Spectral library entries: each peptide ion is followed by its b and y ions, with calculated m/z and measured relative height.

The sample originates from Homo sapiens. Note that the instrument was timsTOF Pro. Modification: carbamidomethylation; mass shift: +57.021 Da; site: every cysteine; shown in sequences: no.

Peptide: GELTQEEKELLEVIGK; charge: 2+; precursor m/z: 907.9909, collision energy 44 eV
[300.155] 28 [b3]
[317.218] 100 [y3]
[401.203] 46 [b4]
[416.287] 78 [y4]
[529.262] 36 [b5]
[545.329] 66 [y5]
[658.304] 71 [b6]
[658.413] 57 [y6]
[787.347] 34 [b7]
[900.540] 47 [y8]
[915.442] 60 [b8]
[1157.568] 16 [b10]
[1157.678] 51 [y10]
[1270.652] 51 [b11]
[1399.695] 47 [b12]
[1414.779] 40 [y12]
[1498.764] 35 [b13]

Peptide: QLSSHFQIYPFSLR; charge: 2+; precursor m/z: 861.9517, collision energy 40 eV
[242.150] 88 [b2]
[288.203] 88 [y2]
[375.235] 90 [y3]
[416.214] 96 [b4]
[553.273] 40 [b5]
[619.356] 73 [y5]
[700.341] 70 [b6]
[782.420] 48 [y6]
[828.400] 100 [b7]
[895.504] 90 [y7]
[941.484] 70 [b8]
[1023.562] 86 [y8]
[1104.547] 14 [b9]
[1170.631] 82 [y9]
[1348.668] 14 [b11]
[1481.754] 44 [y12]

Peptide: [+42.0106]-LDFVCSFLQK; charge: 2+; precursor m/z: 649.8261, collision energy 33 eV
[271.129] 85 [b2]
[275.171] 28 [y2]
[388.255] 27 [y3]
[418.197] 47 [b3]
[517.266] 25 [b4]
[535.324] 24 [y4]
[622.356] 20 [y5]
[677.296] 31 [b5]
[782.387] 100 [y6]
[881.455] 42 [y7]
[1028.523] 35 [y8]
[1143.550] 33 [y9]

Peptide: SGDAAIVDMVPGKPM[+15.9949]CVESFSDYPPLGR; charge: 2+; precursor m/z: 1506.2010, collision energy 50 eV
[402.162] 100 [b5]
[442.277] 100 [y4]
[515.246] 57 [b6]
[539.330] 67 [y5]
[702.393] 93 [y6]
[959.450] 19 [b10]
[1138.553] 61 [y10]
[1267.595] 85 [y11]

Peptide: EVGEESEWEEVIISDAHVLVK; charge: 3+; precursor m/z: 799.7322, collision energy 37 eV
[229.118] 64 [b2]
[286.140] 24 [b3]
[333.719] 45 [y6++]
[359.265] 55 [y3]
[415.182] 35 [b4]
[434.748] 82 [y8++]
[458.334] 34 [y4]
[491.290] 52 [y9++]
[544.225] 8 [b5]
[547.832] 47 [y10++]
[595.393] 7 [y5]
[597.366] 66 [y11++]
[631.257] 31 [b6]
[661.888] 19 [y12++]
[666.430] 41 [y6]
[726.409] 56 [y13++]
[760.300] 18 [b7]
[781.457] 50 [y7]
[819.448] 31 [y14++]
[868.489] 100 [y8]
[883.970] 50 [y15++]
[927.486] 77 [y16++]
[946.379] 29 [b8]
[970.431] 32 [b17++]
[981.573] 71 [y9]
[992.007] 59 [y17++]
[1075.422] 26 [b9]
[1085.039] 38 [y19++]
[1094.657] 23 [y10]
[1134.573] 47 [y20++]
[1193.725] 29 [y11]
[1204.464] 31 [b10]
[1303.532] 28 [b11]
[1416.617] 16 [b12]

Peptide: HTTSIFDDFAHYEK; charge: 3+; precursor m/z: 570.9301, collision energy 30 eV
[239.114] 20 [b2]
[276.155] 12 [y2]
[288.642] 15 [y4++]
[324.161] 11 [y5++]
[340.162] 12 [b3]
[344.177] 13 [b6++]
[397.695] 14 [y6++]
[427.194] 52 [b4]
[439.219] 48 [y3]
[455.209] 29 [y7++]
[512.722] 18 [y8++]
[540.278] 100 [b5]
[568.256] 11 [b10++]
[576.278] 97 [y4]
[586.256] 21 [y9++]
[636.786] 19 [b11++]
[642.798] 15 [y10++]
[647.315] 75 [y5]
[686.314] 11 [y11++]
[687.346] 13 [b6]
[736.838] 2 [y12++]
[782.839] 9 [b13++]
[787.362] 2 [y13++]
[794.383] 43 [y6]
[802.373] 16 [b7]
[909.410] 30 [y7]
[917.400] 24 [b8]
[1024.437] 38 [y8]
[1064.468] 2 [b9]
[1135.505] 8 [b10]
[1171.505] 23 [y9]
[1284.589] 4 [y10]

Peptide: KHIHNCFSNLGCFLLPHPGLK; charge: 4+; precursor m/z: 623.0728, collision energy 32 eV
[260.197] 24 [y2]
[317.218] 18 [y3]
[379.245] 18 [b3]
[381.237] 8 [y7++]
[395.693] 11 [b6++]
[414.271] 94 [y4]
[469.227] 11 [b7++]
[511.313] 20 [y9++]
[512.743] 31 [b8++]
[516.304] 24 [b4]
[551.330] 42 [y5]
[569.764] 30 [b9++]
[619.839] 19 [y11++]
[626.306] 22 [b10++]
[648.383] 100 [y6]
[654.817] 42 [b11++]
[734.832] 51 [b12++]
[761.467] 19 [y7]
[790.378] 15 [b6]
[808.366] 18 [b13++]
[864.909] 18 [b14++]
[874.551] 11 [y8]
[921.451] 10 [b15++]
[937.446] 22 [b7]
[987.490] 12 [y17++]
[1021.619] 10 [y9]
[1024.478] 19 [b8]
[1138.521] 10 [b9]
[1181.650] 15 [y10]
[1238.671] 17 [y11]
[1308.627] 19 [b11]

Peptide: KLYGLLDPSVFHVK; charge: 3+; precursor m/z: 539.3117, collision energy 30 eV
[383.240] 36 [y3]
[402.237] 53 [b7++]
[407.235] 72 [y7++]
[462.271] 8 [b4]
[530.309] 100 [y4]
[575.355] 74 [b5]
[617.348] 39 [b11++]
[629.377] 20 [y5]
[716.409] 22 [y6]
[803.466] 75 [b7]
[813.462] 87 [y7]
[928.489] 8 [y8]
[1041.573] 37 [y9]
[1211.678] 21 [y11]

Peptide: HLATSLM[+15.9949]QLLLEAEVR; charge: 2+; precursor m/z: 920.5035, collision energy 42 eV
[251.150] 100 [b2]
[274.187] 42 [y2]
[322.187] 51 [b3]
[403.230] 16 [y3]
[423.235] 44 [b4]
[474.267] 41 [y4]
[510.267] 14 [b5]
[603.310] 54 [y5]
[623.351] 44 [b6]
[716.394] 22 [y6]
[770.387] 31 [b7]
[829.478] 9 [y7]
[898.445] 21 [b8]
[1011.529] 33 [b9]
[1070.620] 31 [y9]
[1124.613] 53 [b10]
[1237.697] 6 [b11]
[1330.740] 7 [y11]
[1417.772] 19 [y12]
[1589.857] 38 [y14]
[1702.941] 14 [y15]